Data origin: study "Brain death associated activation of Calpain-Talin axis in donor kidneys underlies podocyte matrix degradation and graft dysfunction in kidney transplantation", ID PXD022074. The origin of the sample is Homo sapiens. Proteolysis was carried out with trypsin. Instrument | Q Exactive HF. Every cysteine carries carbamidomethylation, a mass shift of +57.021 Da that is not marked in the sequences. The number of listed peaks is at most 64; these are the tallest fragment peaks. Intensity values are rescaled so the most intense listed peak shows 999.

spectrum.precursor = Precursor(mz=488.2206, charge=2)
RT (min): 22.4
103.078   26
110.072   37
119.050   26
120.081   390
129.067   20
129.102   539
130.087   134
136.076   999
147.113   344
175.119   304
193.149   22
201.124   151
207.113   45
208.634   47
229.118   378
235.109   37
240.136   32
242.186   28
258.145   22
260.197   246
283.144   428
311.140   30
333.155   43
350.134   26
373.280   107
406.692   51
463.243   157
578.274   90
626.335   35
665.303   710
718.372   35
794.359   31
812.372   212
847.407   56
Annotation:
mz,ion
175.119,y1 +R
463.243,y3 +CK
578.274,y4 +D
665.303,y5 +S
333.155,y5++
812.372,y6 +F
406.692,y6++
311.140,b2 +YF
794.359,y6-H2O
283.144,a2
207.113,int(FS-CO)
235.109,int(FS)
350.134,int(FSD)
120.081,imm F
136.076,imm Y
Sequence: YFSDCKR
Conf.: firm, 99%
Modifications: only the fixed ones
Calculated mass: 974.4280 Da
Precursor error: -1.4 ppm
Share of listed intensity explained: 61%
Protein match: Retinol dehydrogenase 12 (RDH12, Q96NR8)
Species: Homo sapiens
Residues the ladder does not order: C5-K6